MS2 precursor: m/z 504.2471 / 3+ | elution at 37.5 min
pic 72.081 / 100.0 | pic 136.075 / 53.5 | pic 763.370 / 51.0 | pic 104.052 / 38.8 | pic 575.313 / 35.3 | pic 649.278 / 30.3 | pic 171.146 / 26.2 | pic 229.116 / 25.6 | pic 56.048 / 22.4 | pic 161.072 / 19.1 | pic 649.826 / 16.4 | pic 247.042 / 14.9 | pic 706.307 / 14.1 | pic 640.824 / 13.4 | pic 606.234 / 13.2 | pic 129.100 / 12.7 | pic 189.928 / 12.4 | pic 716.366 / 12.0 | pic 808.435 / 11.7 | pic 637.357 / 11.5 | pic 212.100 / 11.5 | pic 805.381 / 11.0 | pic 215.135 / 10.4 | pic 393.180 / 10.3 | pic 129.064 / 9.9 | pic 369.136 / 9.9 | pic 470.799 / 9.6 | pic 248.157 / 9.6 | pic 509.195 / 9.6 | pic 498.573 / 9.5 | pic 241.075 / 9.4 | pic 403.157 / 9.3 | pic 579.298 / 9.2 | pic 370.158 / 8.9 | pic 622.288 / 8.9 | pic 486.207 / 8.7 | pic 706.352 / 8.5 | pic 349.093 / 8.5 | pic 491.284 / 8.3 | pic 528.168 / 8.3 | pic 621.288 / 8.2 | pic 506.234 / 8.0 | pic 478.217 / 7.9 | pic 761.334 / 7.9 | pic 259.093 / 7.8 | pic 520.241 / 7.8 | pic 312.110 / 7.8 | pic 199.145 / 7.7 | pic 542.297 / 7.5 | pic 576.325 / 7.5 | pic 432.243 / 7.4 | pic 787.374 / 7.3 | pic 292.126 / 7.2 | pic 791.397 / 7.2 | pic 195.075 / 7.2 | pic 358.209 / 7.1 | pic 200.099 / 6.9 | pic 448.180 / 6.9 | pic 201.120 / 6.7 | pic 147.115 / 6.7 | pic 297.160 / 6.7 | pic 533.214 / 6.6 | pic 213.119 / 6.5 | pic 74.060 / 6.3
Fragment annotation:
- 147.115: y(1)
- 74.060: y(1)++
- 248.157: y(2)
- 575.313: y(5)
- 706.352: y(6)
- 763.370: y(7)
- 229.116: b(2)
- 649.278: b(6)
- 805.381: b(8)
- 358.209: y(3)-H2O
- 787.374: b(8)-H2O
- 201.120: a(2)
- 621.288: a(6)
- 498.573: precursor-NH3+++
- 129.064: int AG
- 259.093: int EE
- 292.126: int AGY
- 72.081: V immonium
- 104.052: M immonium
- 136.075: Y immonium
Proposed sequence: VEEAGYVGMAQQTK 99%
Modifications: none
Monoisotopic mass: 1509.7133 Da
Precursor mass error: +4.1 ppm
Protein: Carbohydrate ABC transporter substrate-binding protein (HFX_2896, I3R8K6)
Taxon: Haloferax mediterranei
Neutral mass: 1509.719 Da
Stretches of unproven order: V1-E2, E3-Y6, A10-Q12

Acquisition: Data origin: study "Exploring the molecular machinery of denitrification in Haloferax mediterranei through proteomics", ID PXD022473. This sample is of Haloferax mediterranei ATCC 33500 origin. Sample details: strain: R-4 (ATCC 33500); material: membrane fraction (detergent micelles); genotype: wild type; treatment: anaerobic with 50 mM nitrate (denitrifying); time: 6 days anaerobic incubation; medium: 20% salt water with 0.5% yeast extract; extract: Triton X-100 solubilised membrane proteins; method: reversed-phase peptide LC, positive ESI QTOF, Auto MS/MS. Digestion: trypsin. Fragmentation was done with CID.